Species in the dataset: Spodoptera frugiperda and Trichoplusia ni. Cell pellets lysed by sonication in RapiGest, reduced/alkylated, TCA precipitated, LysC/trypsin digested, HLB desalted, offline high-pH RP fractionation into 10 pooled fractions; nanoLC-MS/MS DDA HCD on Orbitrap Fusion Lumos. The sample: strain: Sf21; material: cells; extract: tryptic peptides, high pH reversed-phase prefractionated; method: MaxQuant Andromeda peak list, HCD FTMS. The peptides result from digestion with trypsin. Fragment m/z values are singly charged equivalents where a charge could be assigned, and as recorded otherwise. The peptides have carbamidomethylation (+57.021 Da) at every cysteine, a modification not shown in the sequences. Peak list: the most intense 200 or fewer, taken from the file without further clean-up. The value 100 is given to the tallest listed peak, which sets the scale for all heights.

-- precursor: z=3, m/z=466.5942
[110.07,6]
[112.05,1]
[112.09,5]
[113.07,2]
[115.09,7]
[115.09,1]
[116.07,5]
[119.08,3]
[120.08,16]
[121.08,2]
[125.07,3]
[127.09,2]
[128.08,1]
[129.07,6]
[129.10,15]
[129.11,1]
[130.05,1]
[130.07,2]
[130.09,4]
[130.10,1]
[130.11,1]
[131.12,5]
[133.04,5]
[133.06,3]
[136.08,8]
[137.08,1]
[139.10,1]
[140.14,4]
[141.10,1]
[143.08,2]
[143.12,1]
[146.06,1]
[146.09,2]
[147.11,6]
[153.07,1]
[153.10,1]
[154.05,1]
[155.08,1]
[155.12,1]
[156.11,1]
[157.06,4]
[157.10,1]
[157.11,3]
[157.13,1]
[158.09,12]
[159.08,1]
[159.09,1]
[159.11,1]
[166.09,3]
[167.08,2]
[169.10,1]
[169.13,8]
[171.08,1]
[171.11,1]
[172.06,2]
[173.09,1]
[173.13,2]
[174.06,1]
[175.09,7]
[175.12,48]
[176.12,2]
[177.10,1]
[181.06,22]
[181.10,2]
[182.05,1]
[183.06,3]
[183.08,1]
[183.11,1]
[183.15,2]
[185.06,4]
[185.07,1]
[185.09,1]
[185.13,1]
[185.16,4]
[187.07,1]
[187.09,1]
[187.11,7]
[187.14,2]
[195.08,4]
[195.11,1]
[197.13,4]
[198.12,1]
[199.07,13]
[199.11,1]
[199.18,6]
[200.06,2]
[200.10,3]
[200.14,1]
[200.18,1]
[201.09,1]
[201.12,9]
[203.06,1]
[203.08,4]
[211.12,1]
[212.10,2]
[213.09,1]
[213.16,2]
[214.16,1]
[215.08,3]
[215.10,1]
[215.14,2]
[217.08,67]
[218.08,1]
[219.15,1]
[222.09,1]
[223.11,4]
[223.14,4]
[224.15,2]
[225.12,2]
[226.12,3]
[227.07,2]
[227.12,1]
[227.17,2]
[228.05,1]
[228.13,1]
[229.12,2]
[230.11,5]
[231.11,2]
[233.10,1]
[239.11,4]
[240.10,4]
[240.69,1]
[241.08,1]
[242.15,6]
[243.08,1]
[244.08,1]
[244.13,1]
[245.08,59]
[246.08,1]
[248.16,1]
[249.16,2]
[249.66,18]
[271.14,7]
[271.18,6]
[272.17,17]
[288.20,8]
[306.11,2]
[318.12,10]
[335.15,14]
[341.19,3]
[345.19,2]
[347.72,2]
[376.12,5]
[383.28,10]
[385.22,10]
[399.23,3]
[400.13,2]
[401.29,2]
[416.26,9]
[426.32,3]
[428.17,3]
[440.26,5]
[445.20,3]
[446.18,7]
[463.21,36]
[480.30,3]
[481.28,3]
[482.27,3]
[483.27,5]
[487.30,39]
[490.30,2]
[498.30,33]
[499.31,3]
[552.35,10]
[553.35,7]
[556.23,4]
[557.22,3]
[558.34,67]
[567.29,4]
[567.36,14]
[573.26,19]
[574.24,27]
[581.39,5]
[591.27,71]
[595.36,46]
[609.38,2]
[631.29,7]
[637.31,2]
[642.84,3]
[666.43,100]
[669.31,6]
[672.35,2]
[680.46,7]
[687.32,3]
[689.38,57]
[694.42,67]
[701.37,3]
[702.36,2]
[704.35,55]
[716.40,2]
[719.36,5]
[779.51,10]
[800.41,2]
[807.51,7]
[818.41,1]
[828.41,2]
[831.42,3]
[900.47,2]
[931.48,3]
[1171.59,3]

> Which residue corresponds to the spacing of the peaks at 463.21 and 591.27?
Spacing 128.06 -> glutamine (Q), residue mass 128.06.

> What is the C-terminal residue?
The residue is arginine (R).

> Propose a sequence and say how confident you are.
LLRDPVIQQCR
Confidence: 99%

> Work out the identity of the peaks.
112.09 imm(R-NH3); 129.11 imm(R); 133.04 imm(C(cam)); 157.11 y1-H2O; 158.09 y1-NH3; 175.12 y1; 176.12 y1 isotope; 199.18 a2; 227.17 b2; 249.66 b4(2+); 318.12 y2-NH3; 335.15 y2; 347.72 b6(2+); 383.28 b3; 385.22 int LRD; 445.20 y3-H2O; 446.18 y3-NH3; 463.21 y3; 480.30 b4-H2O; 481.28 b4-NH3; 482.27 int LRDP; 498.30 b4; 499.31 b4 isotope; 567.36 a5; 573.26 y4-H2O; 574.24 y4-NH3; 591.27 y4; 595.36 b5; 642.84 y10(2+); 666.43 a6; 687.32 y5-NH3; 694.42 b6; 704.35 y5; 779.51 a7; 807.51 b7; 900.47 y7; 1171.59 y9

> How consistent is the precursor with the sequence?
The error is -0.1 ppm relative to the theoretical m/z of 466.5942.

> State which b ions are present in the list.
b2, b3, b4, b5, b6 and b7.

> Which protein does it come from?
General transcription and DNA repair factor IIH helicase/translocase subunit XPB (LOC118281733, A0A9R0ESV5, Spodoptera frugiperda), residues 195 to 205 (shared; other genes: 2).